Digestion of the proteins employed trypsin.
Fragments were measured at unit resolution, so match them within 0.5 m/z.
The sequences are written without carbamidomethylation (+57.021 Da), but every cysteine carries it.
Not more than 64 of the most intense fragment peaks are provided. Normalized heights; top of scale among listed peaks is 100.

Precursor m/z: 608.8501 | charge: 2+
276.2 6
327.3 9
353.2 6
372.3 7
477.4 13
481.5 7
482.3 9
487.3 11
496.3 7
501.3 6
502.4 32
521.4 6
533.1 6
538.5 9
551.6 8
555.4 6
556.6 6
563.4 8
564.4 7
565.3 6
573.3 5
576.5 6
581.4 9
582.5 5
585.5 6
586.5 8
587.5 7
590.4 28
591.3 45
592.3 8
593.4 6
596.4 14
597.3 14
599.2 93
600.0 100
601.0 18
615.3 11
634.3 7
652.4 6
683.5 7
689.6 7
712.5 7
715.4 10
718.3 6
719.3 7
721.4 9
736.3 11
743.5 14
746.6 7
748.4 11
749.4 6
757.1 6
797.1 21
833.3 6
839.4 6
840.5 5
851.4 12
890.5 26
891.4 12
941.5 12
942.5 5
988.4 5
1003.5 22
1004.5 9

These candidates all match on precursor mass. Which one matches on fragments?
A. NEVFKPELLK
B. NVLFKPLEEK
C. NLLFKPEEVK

B. Ion matches (b and y): 5 for A, 10 for B and 2 for C.

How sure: 0.99
Fragment ions: parent-H2O++ = 600.0, y8++ = 502.4, y7+ = 890.5, y8+ = 1003.5, y5-H2O+ = 597.3, y6+ = 743.5, y7+ isotope = 891.4, b8+ = 941.5, y5+ = 615.3, y8+ isotope = 1004.5, y6++ = 372.3, y2+ = 276.2, b8+ isotope = 942.5